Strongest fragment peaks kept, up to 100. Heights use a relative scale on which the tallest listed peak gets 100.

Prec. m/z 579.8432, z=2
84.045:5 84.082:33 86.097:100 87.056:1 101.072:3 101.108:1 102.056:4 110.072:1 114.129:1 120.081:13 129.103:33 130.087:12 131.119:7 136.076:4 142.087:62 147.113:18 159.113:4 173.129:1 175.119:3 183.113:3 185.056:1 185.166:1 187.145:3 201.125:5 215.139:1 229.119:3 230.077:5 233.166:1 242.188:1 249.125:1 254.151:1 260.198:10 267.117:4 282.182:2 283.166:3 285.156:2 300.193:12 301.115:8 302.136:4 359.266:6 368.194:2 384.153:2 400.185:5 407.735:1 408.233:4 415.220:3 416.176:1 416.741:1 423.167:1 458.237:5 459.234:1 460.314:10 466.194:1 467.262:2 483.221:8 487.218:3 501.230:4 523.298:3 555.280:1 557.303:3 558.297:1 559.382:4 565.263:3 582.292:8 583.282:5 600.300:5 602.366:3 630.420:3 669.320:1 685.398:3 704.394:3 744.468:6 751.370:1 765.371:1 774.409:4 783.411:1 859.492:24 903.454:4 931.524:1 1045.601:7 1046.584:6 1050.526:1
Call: LK[+58.0055]DNAVTVIK [75%]
Identified fragments: {"y1": 147.11, "y2": 260.20, "y3": 359.27, "y4": 460.31, "y5": 559.38, "y6": 630.42, "y7": 744.47, "y8": 859.49, "y9": 1045.60, "y9²⁺": 523.30, "b2": 300.19, "b3": 415.22, "b5": 600.30, "y1-H2O": 129.10, "y1-NH3": 130.09, "y2-H2O": 242.19, "b2-H2O": 282.18, "b2-NH3": 283.17, "b5-H2O": 582.29, "int(VT-CO)": 173.13, "int(VT-H2O)": 183.11, "int(VT)": 201.13, "int(DN)": 230.08, "int(NAV)": 285.16, "int(DNA)": 301.12, "int(K[+58.0055]D)": 302.14, "int(DNAV)": 400.19, "int(K[+58.0055]DN)": 416.18, "int(K[+58.0055]DNA)": 487.22, "K-NH3 immonium": 84.08, "L/I immonium": 86.10, "N immonium": 87.06, "K immonium": 101.11}

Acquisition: Source organism: Dictyostelium discoideum. Proteins were digested with trypsin. Spectra from Q Exactive, fragmentation method HCD.